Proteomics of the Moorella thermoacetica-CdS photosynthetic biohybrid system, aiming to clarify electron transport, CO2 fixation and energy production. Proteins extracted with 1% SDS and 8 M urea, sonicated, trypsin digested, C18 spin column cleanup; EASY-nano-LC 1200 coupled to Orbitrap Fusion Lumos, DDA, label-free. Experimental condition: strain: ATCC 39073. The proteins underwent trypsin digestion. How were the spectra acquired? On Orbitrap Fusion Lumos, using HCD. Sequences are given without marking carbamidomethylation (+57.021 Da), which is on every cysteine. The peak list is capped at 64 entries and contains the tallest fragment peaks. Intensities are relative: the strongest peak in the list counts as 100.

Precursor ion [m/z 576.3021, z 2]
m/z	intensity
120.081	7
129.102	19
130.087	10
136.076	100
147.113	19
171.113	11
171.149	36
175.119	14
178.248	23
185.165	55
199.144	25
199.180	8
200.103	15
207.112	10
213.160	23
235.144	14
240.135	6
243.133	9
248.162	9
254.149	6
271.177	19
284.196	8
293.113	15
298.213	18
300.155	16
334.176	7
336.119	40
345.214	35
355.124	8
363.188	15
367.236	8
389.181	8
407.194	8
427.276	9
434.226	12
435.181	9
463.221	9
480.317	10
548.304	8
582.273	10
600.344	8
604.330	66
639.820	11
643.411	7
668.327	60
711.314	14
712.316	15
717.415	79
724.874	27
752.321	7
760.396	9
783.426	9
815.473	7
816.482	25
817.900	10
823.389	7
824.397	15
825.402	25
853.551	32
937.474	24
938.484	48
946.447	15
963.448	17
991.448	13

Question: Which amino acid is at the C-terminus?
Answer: Lysine, K.

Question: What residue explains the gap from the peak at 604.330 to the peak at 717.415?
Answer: Peak-to-peak difference 113.085; matches leucine or isoleucine (L/I), residue mass 113.084.

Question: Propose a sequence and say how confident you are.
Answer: GDYVLGLASEK
Chance of being right: 99%

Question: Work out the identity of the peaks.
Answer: y1-H2O+ 129.102, y1-NH3+ 130.087, imm. Y 136.076, y1+ 147.113, int(LGL) 284.196, b3+ 336.119, y3+ 363.188, y4+ 434.226, y6+ 604.330, y7+ 717.415, y8+ 816.482

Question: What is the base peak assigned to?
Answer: m/z 136.076 is labelled imm. Y, which refers to the immonium ion of tyrosine.

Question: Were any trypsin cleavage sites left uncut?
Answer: Missed sites: 0.

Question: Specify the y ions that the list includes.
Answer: y1, y3, y4, y6, y7 and y8.

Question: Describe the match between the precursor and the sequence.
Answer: Taking 576.3008 as the calculated m/z, the error equals +2.3 ppm.